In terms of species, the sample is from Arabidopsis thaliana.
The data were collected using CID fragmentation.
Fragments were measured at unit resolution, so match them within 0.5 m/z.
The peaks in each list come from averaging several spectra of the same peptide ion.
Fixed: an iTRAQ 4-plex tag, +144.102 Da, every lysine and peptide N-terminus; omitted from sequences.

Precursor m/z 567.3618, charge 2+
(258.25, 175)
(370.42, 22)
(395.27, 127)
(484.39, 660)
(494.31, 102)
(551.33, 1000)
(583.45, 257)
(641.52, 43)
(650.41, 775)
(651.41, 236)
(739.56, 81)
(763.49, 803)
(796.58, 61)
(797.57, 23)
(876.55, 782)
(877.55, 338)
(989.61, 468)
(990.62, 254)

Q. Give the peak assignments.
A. 395.27 y3, 494.31 y4, 551.33 y5, 650.41 y6, 763.49 y7, 876.55 y8, 258.25 b1, 484.39 b3, 583.45 b4, 739.56 b6, 796.58 b7, 651.41 y6 M+1, 797.57 b7 M+1, 877.55 y8 M+1

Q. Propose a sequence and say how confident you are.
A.
1. LILVGVGYR, probability 99%

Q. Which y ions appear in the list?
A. y3, y4, y5, y6, y7 and y8.

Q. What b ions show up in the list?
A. b1, b3, b4, b6 and b7.

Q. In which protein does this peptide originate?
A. Large ribosomal subunit protein uL6c (RPL6, O23049), residues 130 to 138.